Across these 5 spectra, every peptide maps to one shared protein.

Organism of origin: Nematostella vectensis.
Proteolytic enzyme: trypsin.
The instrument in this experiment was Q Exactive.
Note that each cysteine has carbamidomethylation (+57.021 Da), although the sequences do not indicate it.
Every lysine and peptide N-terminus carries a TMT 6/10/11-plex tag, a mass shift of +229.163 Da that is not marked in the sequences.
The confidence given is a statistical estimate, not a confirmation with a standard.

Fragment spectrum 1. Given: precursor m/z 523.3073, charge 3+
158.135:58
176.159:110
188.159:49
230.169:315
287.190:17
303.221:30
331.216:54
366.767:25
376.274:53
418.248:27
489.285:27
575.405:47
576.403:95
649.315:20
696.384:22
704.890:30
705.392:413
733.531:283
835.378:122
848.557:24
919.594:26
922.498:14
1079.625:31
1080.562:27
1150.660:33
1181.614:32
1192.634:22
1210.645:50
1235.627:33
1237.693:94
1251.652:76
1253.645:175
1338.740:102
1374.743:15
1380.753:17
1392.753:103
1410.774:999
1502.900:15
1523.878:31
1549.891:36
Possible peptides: {"TSACADKK": "near certain, 99%"}
Matched peaks: tag ion (230.17); a1 (303.22); b1 (331.22); y1 (376.27); b2 (418.25); b3 (489.29); b4 (649.32); y2 (733.53); b6 (835.38); y3 (848.56); y4 (919.59); y5 (1079.63); y6 (1150.66); b7 (1192.63); y7 (1237.69)

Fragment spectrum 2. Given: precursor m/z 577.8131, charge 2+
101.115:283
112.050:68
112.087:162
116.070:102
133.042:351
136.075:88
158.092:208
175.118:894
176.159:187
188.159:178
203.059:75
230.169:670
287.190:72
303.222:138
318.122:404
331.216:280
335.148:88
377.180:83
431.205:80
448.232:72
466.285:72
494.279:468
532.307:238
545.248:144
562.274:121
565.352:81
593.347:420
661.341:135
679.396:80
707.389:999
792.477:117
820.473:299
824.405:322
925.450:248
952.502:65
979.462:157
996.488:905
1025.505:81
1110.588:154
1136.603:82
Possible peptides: {"TYVNLCR": "near certain, 99%"}
Matched peaks: immonium R-NH3 (112.09); immonium C(cam) (133.04); immonium Y (136.08); y1-NH3 (158.09); y1 (175.12); tag ion (230.17); a1 (303.22); y2-NH3 (318.12); b1 (331.22); y2 (335.15); int. YVN (377.18); y3-NH3 (431.21); y3 (448.23); a2 (466.29); b2 (494.28); y4-NH3 (545.25); y4 (562.27); a3 (565.35); b3 (593.35); y5 (661.34); a4 (679.40); b4 (707.39); a5 (792.48); b5 (820.47); y6 (824.41)

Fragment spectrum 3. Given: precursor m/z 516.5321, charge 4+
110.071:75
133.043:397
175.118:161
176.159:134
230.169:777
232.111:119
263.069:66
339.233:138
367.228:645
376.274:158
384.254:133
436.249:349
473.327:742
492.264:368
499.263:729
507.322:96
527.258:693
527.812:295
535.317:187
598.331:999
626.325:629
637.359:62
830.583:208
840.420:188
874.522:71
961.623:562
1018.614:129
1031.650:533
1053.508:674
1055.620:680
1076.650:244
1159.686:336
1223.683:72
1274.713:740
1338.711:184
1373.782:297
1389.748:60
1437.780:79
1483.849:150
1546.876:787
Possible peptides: {"HCVVDM(ox)DMKPK": "very likely, 90%", "HCVVDMDM(ox)KPK": "long shot, 5%"}
Same sequence; the site is what is uncertain.
Matched peaks, assuming the first: immonium H (110.07); immonium C(cam) (133.04); tag ion (230.17); int. DM(ox) (263.07); a1 (339.23); b1 (367.23); y1 (376.27); y2 (473.33); a2 (499.26); b2 (527.26); a3 (598.33); b3 (626.33); y3 (830.58); b5 (840.42); y4 (961.62); y5 (1076.65); y6-CH4SO (1159.69); y6 (1223.68); y7-CH4SO (1274.71); y7 (1338.71); y8-CH4SO (1373.78); y8 (1437.78)

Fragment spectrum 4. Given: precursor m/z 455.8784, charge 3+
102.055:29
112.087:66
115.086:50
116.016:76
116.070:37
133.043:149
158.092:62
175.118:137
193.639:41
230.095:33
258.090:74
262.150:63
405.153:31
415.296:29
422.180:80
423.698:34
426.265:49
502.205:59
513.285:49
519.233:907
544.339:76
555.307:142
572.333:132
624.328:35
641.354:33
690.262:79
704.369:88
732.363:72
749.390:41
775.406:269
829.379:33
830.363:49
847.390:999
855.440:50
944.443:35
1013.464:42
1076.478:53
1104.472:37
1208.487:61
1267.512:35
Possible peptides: {"RGECDPCSR": "near certain, 99%"}
Matched peaks: immonium E (102.06); immonium R-NH3 (112.09); immonium C(cam) (133.04); y1-NH3 (158.09); y1 (175.12); b1++ (193.64); int. PC-CO (230.10); int. PC (258.09); y2 (262.15); y3-NH3 (405.15); a2 (415.30); y3 (422.18); b2-NH3 (426.27); y4-NH3 (502.21); y4 (519.23); a3 (544.34); b3-NH3 (555.31); b3 (572.33); a4 (704.37); b4 (732.36); b5-H2O (829.38); b5-NH3 (830.36); b5 (847.39); b6 (944.44); a7 (1076.48); b7 (1104.47)

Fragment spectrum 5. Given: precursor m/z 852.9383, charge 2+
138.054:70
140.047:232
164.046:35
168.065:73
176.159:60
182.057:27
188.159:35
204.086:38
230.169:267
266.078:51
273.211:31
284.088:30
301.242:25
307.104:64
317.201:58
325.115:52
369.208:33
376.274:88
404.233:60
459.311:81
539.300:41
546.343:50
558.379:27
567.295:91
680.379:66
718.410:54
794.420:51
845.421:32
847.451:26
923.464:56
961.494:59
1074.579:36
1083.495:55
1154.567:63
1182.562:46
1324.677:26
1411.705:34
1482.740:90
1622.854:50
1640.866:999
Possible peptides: {"SSYLNECVM(ox)K": "near certain, 99%"}
Matched peaks: tag ion (230.17); b1 (317.20); y1 (376.27); b2 (404.23); y2-CH4SO (459.31); a3 (539.30); y3-CH4SO (558.38); b3 (567.30); b4 (680.38); y4-CH4SO (718.41); b5 (794.42); y5-CH4SO (847.45); b6 (923.46); y6-CH4SO (961.49); y7-CH4SO (1074.58); b7 (1083.50); a8 (1154.57); b8 (1182.56); y9-CH4SO (1324.68)

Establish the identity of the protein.
Kazal-like domain-containing protein (NEMVEDRAFT_v1g107573, A7S7E5).

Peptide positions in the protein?
RGECDPCSR (161-169), HCVVDMDMKPK (177-187), SSYLNECVMK (209-218), TSACADKK (367-374), TYVNLCR (414-420).

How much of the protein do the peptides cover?
Residue count: 45 covered of 659 total (7%).